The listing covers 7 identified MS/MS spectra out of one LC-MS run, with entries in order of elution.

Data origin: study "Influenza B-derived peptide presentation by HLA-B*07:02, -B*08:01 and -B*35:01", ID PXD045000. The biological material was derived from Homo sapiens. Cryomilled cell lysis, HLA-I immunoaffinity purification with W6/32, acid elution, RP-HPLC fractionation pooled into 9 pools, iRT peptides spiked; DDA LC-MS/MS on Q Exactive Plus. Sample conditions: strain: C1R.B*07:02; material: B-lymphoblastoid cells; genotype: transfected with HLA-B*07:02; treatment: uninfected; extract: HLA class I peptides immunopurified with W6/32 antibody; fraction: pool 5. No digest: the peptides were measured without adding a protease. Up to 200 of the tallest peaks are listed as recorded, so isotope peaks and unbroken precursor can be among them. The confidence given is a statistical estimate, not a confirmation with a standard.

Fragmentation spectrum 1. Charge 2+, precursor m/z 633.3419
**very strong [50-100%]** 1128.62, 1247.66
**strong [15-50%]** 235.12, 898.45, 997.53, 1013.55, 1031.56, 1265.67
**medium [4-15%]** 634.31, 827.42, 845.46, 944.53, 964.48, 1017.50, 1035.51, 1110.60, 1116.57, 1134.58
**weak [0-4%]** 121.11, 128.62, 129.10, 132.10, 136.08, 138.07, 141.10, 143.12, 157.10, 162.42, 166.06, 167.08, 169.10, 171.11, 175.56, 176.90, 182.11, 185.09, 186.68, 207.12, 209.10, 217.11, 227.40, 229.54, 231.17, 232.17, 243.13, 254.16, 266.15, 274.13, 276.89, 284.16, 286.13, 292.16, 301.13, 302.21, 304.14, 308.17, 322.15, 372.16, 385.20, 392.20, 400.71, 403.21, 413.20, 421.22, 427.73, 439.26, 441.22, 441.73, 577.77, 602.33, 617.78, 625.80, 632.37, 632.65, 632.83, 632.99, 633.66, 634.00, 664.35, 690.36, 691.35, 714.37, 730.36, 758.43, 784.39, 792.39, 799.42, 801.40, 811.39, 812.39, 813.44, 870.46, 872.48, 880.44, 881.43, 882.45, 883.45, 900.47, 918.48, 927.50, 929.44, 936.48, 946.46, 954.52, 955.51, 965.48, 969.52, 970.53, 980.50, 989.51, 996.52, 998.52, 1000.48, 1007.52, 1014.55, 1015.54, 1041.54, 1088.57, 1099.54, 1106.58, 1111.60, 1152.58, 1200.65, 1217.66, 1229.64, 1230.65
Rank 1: HPSVSRYHAVL
Posterior probability: 99%
Alternative assignments: none
Formula: C57H88N18O15 | Theoretical neutral mass: 1264.6677 Da | Protein: Kanadaptin (SLC4A1AP, Q9BWU0)
Peak assignments:
132.10	y1+
136.08	immonium Y
143.12	AV-CO internal
157.10	PS-CO internal
167.08	PS-H2O internal
171.11	AV internal
185.09	PS internal
207.12	a2+
209.10	HA internal
217.11	b2-H2O+
231.17	y2+
232.17	y2+ 13C
235.12	b2+
266.15	PSV-H2O internal
284.16	PSV internal
301.13	YH internal
302.21	y3+
304.14	b3-H2O+
308.17	HAV internal
322.15	b3+
372.16	YHA internal
403.21	b4-H2O+
421.22	b4+
439.26	y4+
602.33	y5+
664.35	b6+
690.36	PSVSRY internal
758.43	y6+
799.42	a7+
827.42	b7+
845.46	y7+
927.50	y8-NH3+
936.48	a8+
944.53	y8+
946.46	b8-H2O+
964.48	b8+
965.48	b8+ 13C
1007.52	a9+
1013.55	y9-H2O+
1014.55	y9-H2O+ 13C
1017.50	b9-H2O+
1031.56	y9+
1035.51	b9+
1106.58	a10+
1110.60	y10-H2O+
1111.60	y10-H2O+ 13C
1116.57	b10-H2O+
1128.62	y10+
1134.58	b10+
1265.67	prec+

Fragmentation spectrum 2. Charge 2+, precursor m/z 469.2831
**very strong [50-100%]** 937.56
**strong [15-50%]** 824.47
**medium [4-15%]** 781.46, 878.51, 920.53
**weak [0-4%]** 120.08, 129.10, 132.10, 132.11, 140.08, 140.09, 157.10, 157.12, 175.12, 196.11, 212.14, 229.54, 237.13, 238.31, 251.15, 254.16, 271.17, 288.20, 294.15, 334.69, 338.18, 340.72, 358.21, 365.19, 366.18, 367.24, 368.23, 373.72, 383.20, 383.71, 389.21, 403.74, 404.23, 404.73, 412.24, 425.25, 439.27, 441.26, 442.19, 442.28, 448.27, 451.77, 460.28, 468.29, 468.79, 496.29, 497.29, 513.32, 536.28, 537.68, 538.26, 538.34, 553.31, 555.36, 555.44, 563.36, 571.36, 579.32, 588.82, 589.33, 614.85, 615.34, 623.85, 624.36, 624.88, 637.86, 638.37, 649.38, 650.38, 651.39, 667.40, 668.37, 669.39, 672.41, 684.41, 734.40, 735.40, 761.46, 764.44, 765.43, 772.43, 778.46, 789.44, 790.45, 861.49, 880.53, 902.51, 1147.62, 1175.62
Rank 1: RPELGPRL
Posterior probability: 90%
Alternative assignments: none
Formula: C41H72N14O11 | Theoretical neutral mass: 936.5505 Da | Protein: Ubiquitin conjugation factor E4 B (UBE4B, O95155)
Peak assignments:
237.13	b2-NH3+
254.16	b2+
271.17	y2-NH3+
365.19	b3-H2O+
366.18	b3-NH3+
368.23	y3-NH3+
383.20	b3+
403.74	b7++
425.25	y4-NH3+
442.28	y4+
460.28	prec-H2O++
496.29	b4+
497.29	b4+ 13C
536.28	b5-NH3+
538.34	y5-NH3+
553.31	b5+
555.36	y5+
684.41	y6+
781.46	y7+
789.44	b7-NH3+
937.56	prec+

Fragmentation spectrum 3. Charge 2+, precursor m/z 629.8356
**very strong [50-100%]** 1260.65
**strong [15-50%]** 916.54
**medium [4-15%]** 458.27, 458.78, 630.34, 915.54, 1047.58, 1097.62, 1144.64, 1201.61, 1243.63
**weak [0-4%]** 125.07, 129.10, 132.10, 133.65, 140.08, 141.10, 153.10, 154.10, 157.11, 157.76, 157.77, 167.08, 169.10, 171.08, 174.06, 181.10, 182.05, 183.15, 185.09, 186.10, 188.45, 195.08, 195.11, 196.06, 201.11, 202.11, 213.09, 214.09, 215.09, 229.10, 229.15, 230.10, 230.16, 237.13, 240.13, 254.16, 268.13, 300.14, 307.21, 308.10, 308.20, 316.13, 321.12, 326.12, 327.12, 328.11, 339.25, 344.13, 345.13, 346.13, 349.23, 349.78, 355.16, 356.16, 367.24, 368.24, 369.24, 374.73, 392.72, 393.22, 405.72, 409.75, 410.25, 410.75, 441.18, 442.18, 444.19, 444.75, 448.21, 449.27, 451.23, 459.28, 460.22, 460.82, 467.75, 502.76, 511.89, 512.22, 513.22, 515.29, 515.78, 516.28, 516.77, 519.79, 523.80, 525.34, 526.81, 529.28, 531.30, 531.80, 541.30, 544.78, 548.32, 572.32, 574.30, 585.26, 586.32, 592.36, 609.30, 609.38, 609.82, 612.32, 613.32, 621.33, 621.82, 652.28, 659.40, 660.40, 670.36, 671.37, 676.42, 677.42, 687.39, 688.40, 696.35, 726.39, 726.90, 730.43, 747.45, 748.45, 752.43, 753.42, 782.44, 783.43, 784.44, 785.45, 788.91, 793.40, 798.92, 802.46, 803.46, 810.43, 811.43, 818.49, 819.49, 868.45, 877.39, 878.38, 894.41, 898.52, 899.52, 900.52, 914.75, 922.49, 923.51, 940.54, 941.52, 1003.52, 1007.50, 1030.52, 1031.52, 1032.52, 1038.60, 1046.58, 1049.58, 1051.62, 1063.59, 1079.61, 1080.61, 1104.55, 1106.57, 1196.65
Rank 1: DPMPAAKRYPL
Posterior probability: 90%
Alternative assignments: none
Formula: C57H91N15O15S | Theoretical neutral mass: 1257.6540 Da | Protein: von Willebrand factor A domain-containing protein 5B1 (VWA5B1, Q5TIE3)
Peak assignments:
132.10	y1+
185.09	a2+
186.10	a2+ 13C
195.08	b2-H2O+
213.09	b2+
214.09	b2+ 13C
215.09	b2+ 13C2
229.15	y2+
230.16	y2+ 13C
316.13	a3+
326.12	b3-H2O+
327.12	b3-H2O+ 13C
344.13	b3+
345.13	b3+ 13C
409.75	y7++
441.18	b4+
442.18	b4+ 13C
458.27	y8++
512.22	b5+
513.22	b5+ 13C
523.80	y9++
531.30	y4-NH3+
548.32	y4+
572.32	y10++
676.42	y5+
677.42	y5+ 13C
747.45	y6+
748.45	y6+ 13C
818.49	y7+
819.49	y7+ 13C
898.52	y8-NH3+
899.52	y8-NH3+ 13C
915.54	y8+
1030.52	b9+
1031.52	b9+ 13C
1046.58	y9+

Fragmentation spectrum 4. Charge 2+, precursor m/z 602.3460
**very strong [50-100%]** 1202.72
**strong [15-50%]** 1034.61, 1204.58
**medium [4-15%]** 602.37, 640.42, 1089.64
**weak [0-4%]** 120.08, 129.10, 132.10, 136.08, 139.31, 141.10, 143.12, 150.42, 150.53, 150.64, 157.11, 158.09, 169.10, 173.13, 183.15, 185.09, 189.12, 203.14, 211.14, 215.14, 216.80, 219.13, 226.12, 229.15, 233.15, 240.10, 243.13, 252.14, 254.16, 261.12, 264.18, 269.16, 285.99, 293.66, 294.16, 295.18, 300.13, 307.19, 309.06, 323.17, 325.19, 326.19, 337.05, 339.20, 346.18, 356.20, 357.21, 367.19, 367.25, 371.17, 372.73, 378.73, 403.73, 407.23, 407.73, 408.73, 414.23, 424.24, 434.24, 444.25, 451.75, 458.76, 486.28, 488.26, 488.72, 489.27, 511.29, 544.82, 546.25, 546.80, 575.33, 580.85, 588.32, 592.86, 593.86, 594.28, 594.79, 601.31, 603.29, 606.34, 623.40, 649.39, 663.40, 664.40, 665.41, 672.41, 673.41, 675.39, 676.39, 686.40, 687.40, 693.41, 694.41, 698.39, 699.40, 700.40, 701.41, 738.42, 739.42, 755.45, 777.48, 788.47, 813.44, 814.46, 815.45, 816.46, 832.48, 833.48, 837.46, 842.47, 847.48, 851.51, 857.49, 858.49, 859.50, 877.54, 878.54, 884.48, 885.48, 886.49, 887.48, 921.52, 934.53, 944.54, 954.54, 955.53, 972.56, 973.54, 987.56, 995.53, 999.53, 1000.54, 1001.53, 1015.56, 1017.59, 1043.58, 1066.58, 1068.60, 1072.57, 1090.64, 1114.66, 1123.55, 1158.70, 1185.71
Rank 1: LPRPAGTPGPAGL
Posterior probability: 90%
Alternative assignments: none
Formula: C54H90N16O15 | Theoretical neutral mass: 1202.6772 Da | Protein: snRNA-activating protein complex subunit 4 (SNAPC4, Q5SXM2)
Peak assignments:
132.10	y1+
183.15	a2+
189.12	y2+
211.14	b2+
339.20	y4-H2O+
357.21	y4+
367.25	b3+
414.23	y5+
424.24	b9++
511.29	y6+
575.33	b6-NH3+
665.41	a7+
675.39	b7-H2O+
676.39	b7-H2O+ 13C
693.41	b7+
694.41	b7+ 13C
837.46	y10+
847.48	b9+
944.54	b10+
1015.56	b11+
1072.57	b12+

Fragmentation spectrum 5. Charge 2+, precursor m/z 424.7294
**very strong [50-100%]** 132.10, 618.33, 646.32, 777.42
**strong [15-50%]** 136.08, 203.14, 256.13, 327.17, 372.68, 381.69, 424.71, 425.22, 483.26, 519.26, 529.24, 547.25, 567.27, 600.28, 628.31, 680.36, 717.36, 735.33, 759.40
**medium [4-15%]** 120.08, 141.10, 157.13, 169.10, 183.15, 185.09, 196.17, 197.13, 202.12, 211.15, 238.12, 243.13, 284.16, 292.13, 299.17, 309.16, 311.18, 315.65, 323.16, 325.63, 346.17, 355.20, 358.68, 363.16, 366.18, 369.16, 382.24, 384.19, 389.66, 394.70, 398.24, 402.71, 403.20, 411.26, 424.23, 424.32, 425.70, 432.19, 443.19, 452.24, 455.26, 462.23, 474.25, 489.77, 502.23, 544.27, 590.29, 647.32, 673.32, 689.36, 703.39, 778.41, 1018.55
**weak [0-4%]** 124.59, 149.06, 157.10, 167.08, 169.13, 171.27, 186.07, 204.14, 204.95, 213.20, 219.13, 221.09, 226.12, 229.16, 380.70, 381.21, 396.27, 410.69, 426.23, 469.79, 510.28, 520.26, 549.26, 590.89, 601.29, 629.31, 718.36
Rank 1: VPSAAGYAL
Posterior probability: 90%
Alternative assignments: none
Formula: C39H61N9O12 | Theoretical neutral mass: 847.4440 Da | Protein: Solute carrier family 2, facilitated glucose transporter member 6 (SLC2A6, Q9UGQ3)
Peak assignments:
132.10	y1+
136.08	immonium Y
169.13	a2+
197.13	b2+
203.14	y2+
204.14	y2+ 13C
238.12	PSA-H2O internal
256.13	PSA internal
284.16	b3+
292.13	AGY internal
327.17	PSAA internal
355.20	b4+
363.16	AAGY internal
384.19	PSAAG internal
455.26	a6+
483.26	b6+
547.25	PSAAGY internal
618.33	a7+
628.31	b7-H2O+
629.31	b7-H2O+ 13C
646.32	b7+
689.36	a8+
717.36	b8+
718.36	b8+ 13C

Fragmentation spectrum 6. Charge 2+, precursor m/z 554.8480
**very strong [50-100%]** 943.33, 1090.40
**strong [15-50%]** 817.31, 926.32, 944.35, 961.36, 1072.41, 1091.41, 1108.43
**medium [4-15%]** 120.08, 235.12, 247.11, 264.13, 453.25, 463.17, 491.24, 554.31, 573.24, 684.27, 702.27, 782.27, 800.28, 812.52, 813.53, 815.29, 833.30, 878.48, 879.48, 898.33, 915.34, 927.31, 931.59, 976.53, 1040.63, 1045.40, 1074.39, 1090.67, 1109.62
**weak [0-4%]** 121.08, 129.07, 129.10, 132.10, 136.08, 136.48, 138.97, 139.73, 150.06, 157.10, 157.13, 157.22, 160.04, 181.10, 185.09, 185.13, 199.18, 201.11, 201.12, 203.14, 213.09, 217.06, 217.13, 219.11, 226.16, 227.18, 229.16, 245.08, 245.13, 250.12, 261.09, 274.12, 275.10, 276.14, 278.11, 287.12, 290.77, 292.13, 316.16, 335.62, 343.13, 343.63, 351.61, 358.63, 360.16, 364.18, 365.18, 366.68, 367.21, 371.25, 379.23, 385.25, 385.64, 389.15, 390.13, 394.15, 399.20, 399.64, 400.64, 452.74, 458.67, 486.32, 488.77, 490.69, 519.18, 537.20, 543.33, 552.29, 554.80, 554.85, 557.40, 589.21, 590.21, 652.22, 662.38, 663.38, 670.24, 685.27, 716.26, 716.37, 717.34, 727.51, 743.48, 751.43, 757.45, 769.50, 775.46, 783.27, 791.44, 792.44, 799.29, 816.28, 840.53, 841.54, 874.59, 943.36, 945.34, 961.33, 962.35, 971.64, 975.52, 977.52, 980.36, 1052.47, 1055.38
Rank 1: HPFAVKLLAL
Posterior probability: 90%
Alternative assignments: none
Formula: C55H89N13O11 | Theoretical neutral mass: 1107.6805 Da | Protein: Tubulin-specific chaperone D (TBCD, Q9BTW9)
Peak assignments:
132.10	y1+
185.13	y2-H2O+
203.14	y2+
235.12	b2+
364.18	b3-H2O+
365.18	b3-H2O+ 13C
486.32	y9++
552.29	b5+
554.85	prec++
557.40	y5+
662.38	b6-H2O+
663.38	b6-H2O+ 13C
727.51	y7+
775.46	b7-H2O+

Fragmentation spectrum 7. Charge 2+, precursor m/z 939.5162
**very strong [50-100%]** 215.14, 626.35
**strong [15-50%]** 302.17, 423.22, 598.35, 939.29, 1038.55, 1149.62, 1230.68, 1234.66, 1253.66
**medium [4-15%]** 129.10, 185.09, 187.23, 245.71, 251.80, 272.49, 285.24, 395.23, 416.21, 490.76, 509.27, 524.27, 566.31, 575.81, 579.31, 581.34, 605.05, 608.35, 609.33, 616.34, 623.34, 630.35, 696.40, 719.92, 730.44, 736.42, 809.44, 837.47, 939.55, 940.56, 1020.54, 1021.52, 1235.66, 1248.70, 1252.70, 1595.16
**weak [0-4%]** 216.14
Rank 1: TPITNVPPEVTVLTNSPV
Posterior probability: 90%
Alternative assignments: none
Formula: C84H140N20O28 | Theoretical neutral mass: 1877.0146 Da | Protein: HLA class II histocompatibility antigen, DR alpha chain (HLA-DRA, P01903)
Peak assignments:
185.09	SP internal
215.14	y2+
216.14	y2+ 13C
302.17	y3+
395.23	b4-H2O+
416.21	y4+
423.22	VPPE internal
509.27	b5-H2O+
524.27	PPEVT internal
608.35	b6-H2O+
623.34	PPEVTV internal
626.35	b6+
630.35	y6+
1149.62	b11+
1230.68	b12-H2O+
1234.66	y12-H2O+
1235.66	y12-H2O+ 13C